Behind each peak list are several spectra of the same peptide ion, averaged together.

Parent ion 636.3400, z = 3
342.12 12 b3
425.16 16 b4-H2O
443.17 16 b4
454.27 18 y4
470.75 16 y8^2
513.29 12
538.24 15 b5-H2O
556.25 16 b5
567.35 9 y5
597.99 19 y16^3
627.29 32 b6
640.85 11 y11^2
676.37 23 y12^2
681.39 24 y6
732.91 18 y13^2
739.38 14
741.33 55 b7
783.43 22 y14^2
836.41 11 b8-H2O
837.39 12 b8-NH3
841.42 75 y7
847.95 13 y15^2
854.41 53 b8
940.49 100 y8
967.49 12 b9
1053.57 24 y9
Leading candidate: DPETLANLIVC[+57.0215]NLHLGK, 0.95
PTMs: carbamidomethylation on C11
Matched intensity: 96%
Bond coverage: 13 of 16

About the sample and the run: The sample was taken from Zea mays. Fragmentation method: CID.